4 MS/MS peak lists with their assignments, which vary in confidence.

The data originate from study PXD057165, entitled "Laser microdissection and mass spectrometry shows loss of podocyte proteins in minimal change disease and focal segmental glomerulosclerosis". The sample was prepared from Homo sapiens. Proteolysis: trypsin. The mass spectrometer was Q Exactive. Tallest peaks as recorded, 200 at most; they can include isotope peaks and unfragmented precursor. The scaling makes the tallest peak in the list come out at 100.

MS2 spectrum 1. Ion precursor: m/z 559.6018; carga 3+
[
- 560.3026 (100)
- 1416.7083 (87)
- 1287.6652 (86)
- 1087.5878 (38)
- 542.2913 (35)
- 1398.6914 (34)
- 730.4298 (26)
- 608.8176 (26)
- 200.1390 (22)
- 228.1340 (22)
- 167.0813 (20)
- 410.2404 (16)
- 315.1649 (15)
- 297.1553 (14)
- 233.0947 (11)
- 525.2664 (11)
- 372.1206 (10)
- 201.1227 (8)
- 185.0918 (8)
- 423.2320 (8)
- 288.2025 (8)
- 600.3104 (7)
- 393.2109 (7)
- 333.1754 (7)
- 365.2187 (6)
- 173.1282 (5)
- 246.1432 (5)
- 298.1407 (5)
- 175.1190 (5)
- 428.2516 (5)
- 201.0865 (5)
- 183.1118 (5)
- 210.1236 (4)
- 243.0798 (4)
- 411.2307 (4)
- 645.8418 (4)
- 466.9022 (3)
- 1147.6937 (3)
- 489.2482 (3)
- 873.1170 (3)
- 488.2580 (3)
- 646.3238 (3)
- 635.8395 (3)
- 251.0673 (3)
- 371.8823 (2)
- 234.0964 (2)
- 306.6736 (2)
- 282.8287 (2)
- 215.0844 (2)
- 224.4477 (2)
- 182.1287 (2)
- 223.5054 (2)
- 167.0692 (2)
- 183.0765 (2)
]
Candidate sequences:
* EMEAELEDERK[Methyl]QR | uncertain
* EMEAELEDE[Methyl]RKQR | outside chance
* EMEAELEDER[Methyl]KQR | outside chance
Same sequence; the site is what is uncertain.
Fragment ions for the leading candidate: y11 = 1416.7083 | y10 = 1287.6652 | y8 = 1087.5878 | y11-H2O = 1398.6914 | y5 = 730.4298 | y9++ = 608.8176 | a2 = 233.0947 | b3-H2O = 372.1206 | y6++ = 423.2320 | y9-NH3++ = 600.3104 | y1 = 175.1190 | int. EA = 201.0865 | b2-H2O = 243.0798 | a2 M+1 = 234.0964 | int. EA-H2O = 183.0765

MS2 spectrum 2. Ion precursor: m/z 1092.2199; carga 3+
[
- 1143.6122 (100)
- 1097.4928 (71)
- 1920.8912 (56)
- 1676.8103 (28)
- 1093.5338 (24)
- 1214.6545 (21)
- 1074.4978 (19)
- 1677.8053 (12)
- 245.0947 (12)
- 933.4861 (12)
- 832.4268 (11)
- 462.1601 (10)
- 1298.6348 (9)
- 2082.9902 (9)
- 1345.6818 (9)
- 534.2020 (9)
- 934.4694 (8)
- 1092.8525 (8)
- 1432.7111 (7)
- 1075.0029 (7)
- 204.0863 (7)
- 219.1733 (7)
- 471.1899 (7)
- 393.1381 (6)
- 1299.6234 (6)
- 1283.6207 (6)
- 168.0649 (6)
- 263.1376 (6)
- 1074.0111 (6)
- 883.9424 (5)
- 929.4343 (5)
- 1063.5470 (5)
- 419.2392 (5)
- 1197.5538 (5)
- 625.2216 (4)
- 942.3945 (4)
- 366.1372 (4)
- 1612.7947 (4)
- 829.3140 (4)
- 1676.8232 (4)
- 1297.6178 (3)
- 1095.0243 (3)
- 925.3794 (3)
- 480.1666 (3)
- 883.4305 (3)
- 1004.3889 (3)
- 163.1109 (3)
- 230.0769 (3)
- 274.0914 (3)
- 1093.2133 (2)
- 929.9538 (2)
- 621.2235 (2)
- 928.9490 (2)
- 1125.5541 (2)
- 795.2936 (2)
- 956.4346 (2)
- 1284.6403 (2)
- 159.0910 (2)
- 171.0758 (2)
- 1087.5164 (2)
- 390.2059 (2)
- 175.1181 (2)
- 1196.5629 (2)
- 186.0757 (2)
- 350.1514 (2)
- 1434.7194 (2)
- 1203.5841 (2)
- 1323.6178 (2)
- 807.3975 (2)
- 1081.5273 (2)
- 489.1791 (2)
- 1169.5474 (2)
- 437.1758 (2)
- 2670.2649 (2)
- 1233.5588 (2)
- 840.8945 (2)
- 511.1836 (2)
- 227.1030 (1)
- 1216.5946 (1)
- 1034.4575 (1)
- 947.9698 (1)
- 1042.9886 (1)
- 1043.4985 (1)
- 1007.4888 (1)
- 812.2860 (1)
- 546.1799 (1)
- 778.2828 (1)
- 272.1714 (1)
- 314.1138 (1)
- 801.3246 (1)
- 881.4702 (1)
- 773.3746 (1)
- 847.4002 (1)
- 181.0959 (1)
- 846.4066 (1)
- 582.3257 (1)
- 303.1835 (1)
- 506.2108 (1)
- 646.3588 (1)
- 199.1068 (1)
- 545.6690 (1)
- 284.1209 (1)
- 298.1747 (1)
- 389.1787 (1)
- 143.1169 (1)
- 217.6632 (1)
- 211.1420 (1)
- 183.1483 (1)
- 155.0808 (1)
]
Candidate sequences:
* MK[Methyl]EIAEAYLGYPVTNAVITVPAYFNDSQR | outside chance
* MKE[Methyl]IAEAYLGYPVTNAVITVPAYFNDSQR | outside chance
* MKEIAE[Methyl]AYLGYPVTNAVITVPAYFNDSQR | outside chance
Same sequence; the site is what is uncertain.
Fragment ions for the leading candidate: y9 = 1097.4928 | b11 = 1283.6207 | b9 = 1063.5470 | b15-H2O = 1676.8232 | y11 = 1297.6178 | b16++ = 883.4305 | y3 = 390.2059 | y1 = 175.1181 | y10 = 1196.5629 | b26-NH3++ = 1434.7194 | y24-H2O = 2670.2649 | y17++ = 947.9698 | y2 = 303.1835

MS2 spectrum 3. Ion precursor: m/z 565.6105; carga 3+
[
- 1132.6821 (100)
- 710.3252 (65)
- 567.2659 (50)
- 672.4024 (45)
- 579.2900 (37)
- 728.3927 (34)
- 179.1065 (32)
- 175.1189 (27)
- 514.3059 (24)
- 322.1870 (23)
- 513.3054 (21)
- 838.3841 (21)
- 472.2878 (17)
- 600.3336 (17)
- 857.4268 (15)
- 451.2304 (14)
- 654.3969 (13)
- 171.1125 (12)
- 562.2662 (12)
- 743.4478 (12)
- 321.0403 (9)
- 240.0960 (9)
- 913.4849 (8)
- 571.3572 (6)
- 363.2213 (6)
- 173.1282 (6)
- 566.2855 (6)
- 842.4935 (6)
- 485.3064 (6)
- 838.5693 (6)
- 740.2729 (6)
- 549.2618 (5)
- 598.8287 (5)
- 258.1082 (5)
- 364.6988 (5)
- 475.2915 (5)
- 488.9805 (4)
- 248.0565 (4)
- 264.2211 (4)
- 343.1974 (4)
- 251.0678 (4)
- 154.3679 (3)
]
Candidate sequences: unassigned

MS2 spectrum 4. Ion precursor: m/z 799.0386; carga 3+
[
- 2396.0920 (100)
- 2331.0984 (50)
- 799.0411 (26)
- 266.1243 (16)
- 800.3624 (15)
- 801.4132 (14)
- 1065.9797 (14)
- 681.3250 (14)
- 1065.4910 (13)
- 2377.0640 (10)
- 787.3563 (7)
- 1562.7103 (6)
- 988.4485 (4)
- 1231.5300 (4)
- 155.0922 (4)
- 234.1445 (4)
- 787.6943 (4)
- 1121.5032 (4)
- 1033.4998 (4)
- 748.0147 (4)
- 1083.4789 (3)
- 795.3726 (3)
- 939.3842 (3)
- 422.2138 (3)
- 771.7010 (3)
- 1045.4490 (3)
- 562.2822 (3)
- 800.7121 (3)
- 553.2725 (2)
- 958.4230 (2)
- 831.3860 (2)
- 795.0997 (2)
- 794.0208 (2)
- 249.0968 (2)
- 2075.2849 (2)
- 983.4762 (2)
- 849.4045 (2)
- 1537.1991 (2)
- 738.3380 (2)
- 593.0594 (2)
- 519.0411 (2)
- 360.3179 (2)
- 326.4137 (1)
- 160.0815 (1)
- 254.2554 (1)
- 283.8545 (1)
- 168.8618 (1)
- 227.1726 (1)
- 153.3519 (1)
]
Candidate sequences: no reliable match